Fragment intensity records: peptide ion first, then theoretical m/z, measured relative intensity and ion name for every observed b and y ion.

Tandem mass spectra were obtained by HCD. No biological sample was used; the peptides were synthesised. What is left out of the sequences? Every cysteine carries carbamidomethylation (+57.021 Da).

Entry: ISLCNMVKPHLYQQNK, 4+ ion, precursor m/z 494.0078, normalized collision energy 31
147.113	36	y1
201.123	68	b2
261.156	14	y2
397.214	4	y6²⁺
465.743	4	y7²⁺
514.270	33	y8²⁺
517.273	12	y4
553.941	57	y13³⁺
578.317	31	y9²⁺
591.636	24	y14³⁺
620.647	55	y15³⁺
627.851	35	y10²⁺
680.336	34	y5
693.372	28	y11²⁺
750.393	80	y12²⁺
793.420	10	y6
830.408	100	y13²⁺
930.479	11	y7
1027.532	58	y8
1155.627	5	y9

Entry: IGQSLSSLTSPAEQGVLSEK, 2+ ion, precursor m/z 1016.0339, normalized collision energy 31
147.113	9	y1
171.113	6	b2
276.155	9	y2
299.171	31	b3
363.187	40	y3
386.203	31	b4
476.271	42	y4
499.287	14	b5
529.280	1	y10²⁺
575.340	10	y5
586.320	10	b6
632.361	37	y6
673.352	8	b7
760.420	22	y7
786.436	6	b8
887.483	4	b9
889.463	13	y8
960.500	6	y9
974.515	3	b10
1057.552	100	y10
1144.584	64	y11
1245.632	79	y12
1271.648	1	b13
1358.716	22	y13
1445.748	32	y14
1456.728	1	b15
1532.780	50	y15
1645.864	8	y16
1732.896	7	y17

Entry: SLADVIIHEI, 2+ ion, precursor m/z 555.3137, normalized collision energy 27
132.102	2	y1
201.123	72	b2
261.145	1	y2
272.160	13	b3
362.224	2	y6²⁺
387.187	14	b4
398.203	46	y3
455.256	1	y8²⁺
486.256	7	b5
489.766	1	b9²⁺
511.287	25	y4
511.798	1	y9²⁺
599.340	1	b6
624.372	27	y5
712.424	1	b7
723.440	21	y6
838.467	37	y7
849.483	1	b8
909.504	100	y8
978.525	2	b9

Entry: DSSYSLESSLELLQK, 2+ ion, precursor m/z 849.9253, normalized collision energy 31
147.113	18	y1
203.066	13	b2
275.171	31	y2
290.098	19	b3
388.255	44	y3
453.162	7	b4
501.340	43	y4
540.194	15	b5
630.382	29	y5
653.278	3	b6
743.466	20	y6
782.320	4	b7
830.498	27	y7
869.352	2	b8
917.530	95	y8
1046.573	100	y9
1069.468	2	b10
1159.657	52	y10
1246.689	86	y11
1409.752	10	y12

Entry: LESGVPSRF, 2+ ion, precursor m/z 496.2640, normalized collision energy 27
166.086	1	y1
243.134	43	b2
253.640	3	y4²⁺
303.174	1	y5²⁺
322.187	1	y2
330.166	5	b3
375.201	1	y7²⁺
387.187	4	b4
409.219	1	y3
413.725	1	b8²⁺
439.722	1	y8²⁺
486.256	6	b5
506.272	82	y4
605.341	4	y5
662.362	14	y6
749.394	100	y7
826.442	1	b8
878.437	11	y8

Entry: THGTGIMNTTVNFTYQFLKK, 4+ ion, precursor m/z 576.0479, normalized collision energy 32
147.113	34	y1
239.114	28	b2
275.208	16	y2
296.135	4	b3
388.292	5	y3
454.204	30	b5
535.360	7	y4
567.289	100	b6
594.824	16	y9²⁺
644.358	23	y10²⁺
663.419	5	y5
694.882	18	y11²⁺
698.329	23	b7
745.406	8	y12²⁺
802.428	16	y13²⁺
826.482	25	y6
924.490	14	y15²⁺
927.530	18	y7
1074.598	12	y8
1188.641	19	y9

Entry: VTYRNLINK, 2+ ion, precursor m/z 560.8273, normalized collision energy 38
147.113	55	y1
201.123	14	b2
261.156	57	y2
520.288	19	b4
634.331	64	b5
747.415	100	b6
860.499	57	b7
920.531	16	y7
974.542	26	b8
1021.579	19	y8

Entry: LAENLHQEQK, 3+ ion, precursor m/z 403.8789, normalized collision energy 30
147.113	36	y1
185.128	22	b2
275.171	19	y2
335.169	15	y5²⁺
391.711	12	y6²⁺
404.214	16	y3
428.214	5	b4
448.733	30	y7²⁺
513.254	36	y8²⁺
532.262	34	b9²⁺
532.273	34	y4
548.773	100	y9²⁺
669.331	58	y5
782.416	18	y6
896.458	21	y7

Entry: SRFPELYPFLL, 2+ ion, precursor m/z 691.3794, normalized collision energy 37
132.102	5	y1
244.140	5	b2
245.186	20	y2
365.698	3	b6²⁺
391.209	5	b3
392.254	1	y3
447.229	4	b7²⁺
488.262	1	b4
489.307	9	y4
495.756	7	b8²⁺
617.304	30	b5
652.370	1	y5
730.388	45	b6
893.452	100	b7
990.504	4	b8
1137.573	40	b9
1250.657	3	b10

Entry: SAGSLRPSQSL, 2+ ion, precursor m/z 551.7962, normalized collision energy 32
132.102	16	y1
159.076	47	b2
216.098	13	b3
219.134	34	y2
303.130	7	b4
347.193	2	y3
416.214	2	b5
434.225	5	y4
442.733	7	b9²⁺
472.762	2	y9²⁺
486.249	7	b10²⁺
531.277	17	y5
572.315	37	b6
669.368	7	b7
687.378	22	y6
756.400	11	b8
800.462	23	y7
884.458	44	b9
887.495	16	y8
944.516	100	y9
971.490	15	b10
1015.553	2	y10

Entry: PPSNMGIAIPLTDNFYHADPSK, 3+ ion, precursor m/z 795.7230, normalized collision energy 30
147.113	14	y1
234.145	6	y2
331.198	58	y3
517.262	7	y5
584.250	12	b6
647.789	6	y11²⁺
654.321	15	y6
697.334	28	b7
752.857	34	y13²⁺
768.371	73	b8
817.384	12	y7
881.455	100	b9
1027.986	16	b19²⁺
1078.495	6	y9
1193.522	15	y10
1294.570	17	y11
1504.707	18	y13

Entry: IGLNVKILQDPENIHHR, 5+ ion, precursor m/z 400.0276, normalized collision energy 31
156.593	2	y2²⁺
171.113	18	b2
175.119	59	y1
225.122	13	y3²⁺
269.140	2	y6³⁺
281.664	2	y4²⁺
284.197	6	b3
301.491	26	y7³⁺
312.178	56	y2
338.686	13	y5²⁺
369.747	9	b7²⁺
398.240	11	b4
403.207	22	y6²⁺
426.289	3	b8²⁺
449.237	65	y3
451.733	100	y7²⁺
497.308	17	b5
509.247	8	y8²⁺
562.318	21	b15³⁺
562.321	21	y4
573.276	6	y9²⁺
625.403	32	b6
676.364	43	y5
686.360	3	y11²⁺
738.487	35	b7
805.406	29	y6
851.571	5	b8
902.459	7	y7

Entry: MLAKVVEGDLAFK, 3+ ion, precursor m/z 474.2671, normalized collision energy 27
147.113	11	y1
183.113	2	y3²⁺
239.655	1	y4²⁺
245.132	21	b2
272.170	1	b5²⁺
294.181	16	y2
297.168	1	y5²⁺
316.169	2	b3
321.704	1	b6²⁺
325.679	1	y6²⁺
365.218	14	y3
386.225	1	b7²⁺
390.200	1	y7²⁺
439.735	2	y8²⁺
444.264	3	b4
472.250	1	b9²⁺
478.302	19	y4
528.792	1	b10²⁺
543.332	8	b5
553.316	35	y10²⁺
588.835	100	y11²⁺
593.329	6	y5
642.401	6	b6
645.377	96	y12²⁺
650.351	48	y6
771.443	1	b7
779.393	38	y7
878.462	45	y8
943.492	5	b9
977.530	42	y9
1056.576	1	b10
1105.625	2	y10
1127.613	1	b11

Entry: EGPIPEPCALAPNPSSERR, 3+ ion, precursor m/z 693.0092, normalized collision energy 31
166.114	1	y2²⁺
175.119	3	y1
187.071	2	b2
284.124	5	b3
331.220	2	y2
397.208	2	b4
471.741	2	y8²⁺
507.260	2	y9²⁺
563.802	1	y10²⁺
599.320	3	y11²⁺
623.304	1	b6
679.336	2	y12²⁺
720.356	1	b7
727.862	42	y13²⁺
731.379	1	y6
792.383	4	y14²⁺
840.910	100	y15²⁺
897.452	2	y16²⁺
942.475	2	y8
945.978	1	y17²⁺
1013.512	1	y9
1064.508	1	b10
1126.596	1	y10